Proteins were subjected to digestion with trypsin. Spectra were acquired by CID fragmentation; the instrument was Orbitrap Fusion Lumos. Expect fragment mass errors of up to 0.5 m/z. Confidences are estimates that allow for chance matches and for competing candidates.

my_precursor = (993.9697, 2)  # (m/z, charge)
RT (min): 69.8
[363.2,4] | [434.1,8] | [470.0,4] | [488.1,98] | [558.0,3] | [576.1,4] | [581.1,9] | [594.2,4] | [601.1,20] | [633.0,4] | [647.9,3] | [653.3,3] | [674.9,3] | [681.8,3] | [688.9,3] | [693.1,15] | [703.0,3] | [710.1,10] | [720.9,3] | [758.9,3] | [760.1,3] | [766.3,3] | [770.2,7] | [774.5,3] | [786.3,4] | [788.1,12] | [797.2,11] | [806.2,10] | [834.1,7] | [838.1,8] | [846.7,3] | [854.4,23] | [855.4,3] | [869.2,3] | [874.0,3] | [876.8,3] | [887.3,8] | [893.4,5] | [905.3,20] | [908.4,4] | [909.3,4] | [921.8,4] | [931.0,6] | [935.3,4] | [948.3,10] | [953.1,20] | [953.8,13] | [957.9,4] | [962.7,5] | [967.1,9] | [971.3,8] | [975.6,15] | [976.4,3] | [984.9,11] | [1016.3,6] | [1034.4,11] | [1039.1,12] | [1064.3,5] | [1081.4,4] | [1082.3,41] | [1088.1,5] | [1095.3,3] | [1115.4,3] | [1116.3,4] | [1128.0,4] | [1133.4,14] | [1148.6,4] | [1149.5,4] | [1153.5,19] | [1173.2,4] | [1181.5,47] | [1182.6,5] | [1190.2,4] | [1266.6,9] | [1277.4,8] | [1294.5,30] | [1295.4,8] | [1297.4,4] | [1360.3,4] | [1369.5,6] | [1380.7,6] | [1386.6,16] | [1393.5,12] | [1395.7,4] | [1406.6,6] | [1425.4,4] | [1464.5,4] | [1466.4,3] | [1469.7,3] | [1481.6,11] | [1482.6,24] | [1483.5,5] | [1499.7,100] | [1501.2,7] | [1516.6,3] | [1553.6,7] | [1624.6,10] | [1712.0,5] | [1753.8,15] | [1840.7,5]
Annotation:
y3 363.2
y4 434.1
b5-H2O 576.1
y5 581.1
b5 594.2
b6 or y6-NH3 693.1
y6 710.1
b7 806.2
y7 838.1
b8-H2O 887.3
b8 905.3
y8 953.1
p-H2O++ 984.9
b9-H2O 1016.3
b9 1034.4
y9-H2O 1064.3
y9 1082.3
b10 1149.5
y10 1181.5
y10 13C 1182.6
b11 1277.4
y11 1294.5
y11 13C 1295.4
y12 1393.5
b12 1406.6
b13 1553.6
b14 1624.6
b15 1753.8
b16 1840.7
ID: VYTTEVIVEDQEFAESK
Probability: 90%
Calculated monoisotopic mass: 1985.9470 Da | Explained intensity: 36% | Backbone bonds with an ion: 12 of 16 | Measured neutral mass: 1985.925 Da